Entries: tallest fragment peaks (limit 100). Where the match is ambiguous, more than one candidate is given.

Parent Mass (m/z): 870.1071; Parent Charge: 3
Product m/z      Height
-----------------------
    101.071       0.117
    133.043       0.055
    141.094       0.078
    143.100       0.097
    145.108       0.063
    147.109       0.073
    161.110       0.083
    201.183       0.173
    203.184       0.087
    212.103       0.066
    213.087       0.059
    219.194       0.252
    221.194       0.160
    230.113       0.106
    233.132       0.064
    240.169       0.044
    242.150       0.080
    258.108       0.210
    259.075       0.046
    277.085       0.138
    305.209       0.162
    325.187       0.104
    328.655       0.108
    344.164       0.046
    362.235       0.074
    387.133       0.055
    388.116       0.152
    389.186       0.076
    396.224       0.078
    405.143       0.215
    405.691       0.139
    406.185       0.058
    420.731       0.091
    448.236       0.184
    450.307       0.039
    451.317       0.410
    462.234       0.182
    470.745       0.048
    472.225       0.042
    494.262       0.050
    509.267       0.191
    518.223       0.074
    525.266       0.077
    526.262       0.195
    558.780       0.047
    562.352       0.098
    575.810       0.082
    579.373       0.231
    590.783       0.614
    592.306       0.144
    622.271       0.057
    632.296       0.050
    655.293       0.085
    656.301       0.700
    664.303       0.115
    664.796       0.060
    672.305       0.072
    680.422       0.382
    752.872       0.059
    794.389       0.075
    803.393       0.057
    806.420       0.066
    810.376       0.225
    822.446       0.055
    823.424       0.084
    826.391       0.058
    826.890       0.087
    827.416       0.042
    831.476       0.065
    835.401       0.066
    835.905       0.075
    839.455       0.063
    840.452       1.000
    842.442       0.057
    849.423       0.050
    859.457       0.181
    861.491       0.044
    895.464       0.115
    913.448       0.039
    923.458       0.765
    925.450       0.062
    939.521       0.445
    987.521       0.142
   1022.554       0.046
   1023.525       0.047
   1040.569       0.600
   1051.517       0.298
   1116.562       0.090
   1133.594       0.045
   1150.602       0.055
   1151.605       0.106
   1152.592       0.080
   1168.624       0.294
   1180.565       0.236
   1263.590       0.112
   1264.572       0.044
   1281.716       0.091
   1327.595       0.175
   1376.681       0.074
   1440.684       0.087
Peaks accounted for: 101.07 [imm. Q]; 133.04 [imm. C(cam)]; 212.10 [internal QT-H2O]; 230.11 [internal QT]; 242.15 [internal IQ]; 258.11 [internal QE]; 259.08 [internal EM(ox)-H2O]; 277.09 [internal EM(ox)]; 305.21 [whole tag]; 362.24 [b1]; 387.13 [internal QEM(ox)-H2O]; 389.19 [internal M(ox)LQ]; 396.22 [internal PGIQ]; 405.14 [internal QEM(ox)]; 420.73 [y4(2+)]; 451.32 [y1]; 518.22 [internal IQEM(ox)]; 525.27 [b2]; 562.35 [y2-NH3]; 575.81 [y7-H2O(2+)]; 579.37 [y2]; 656.30 [b3]; 672.31 [internal PGIQEM(ox)]; 680.42 [y3]; 810.38 [b5]; 822.45 [y4-H2O]; 823.42 [y4-NH3]; 840.45 [y4]; 895.46 [a6]; 923.46 [b6]; 939.52 [y5]; 1022.55 [y6-H2O]; 1023.53 [a7]; 1040.57 [y6]; 1051.52 [b7]; 1150.60 [y7-H2O]; 1151.61 [y7-NH3]; 1168.62 [y7]; 1180.57 [b8]; 1263.59 [b9-CH4SO]; 1281.72 [y8]; 1327.60 [b9]; 1376.68 [b10-CH4SO]; 1440.68 [b10]
Suggested sequence: (itraq8)-GM(diox)MPGIQEM(ox)LQTVC(cam)TQK(itraq8) (leaning) or (itraq8)-GMM(diox)PGIQEM(ox)LQTVC(cam)TQK(itraq8) (doubtful)

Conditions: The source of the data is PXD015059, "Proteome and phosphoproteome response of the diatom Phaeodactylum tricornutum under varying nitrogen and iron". Sample origin: Phaeodactylum tricornutum. Recorded for this sample: material: cells. Digested with trypsin. Source instrument: LTQ Orbitrap Velos.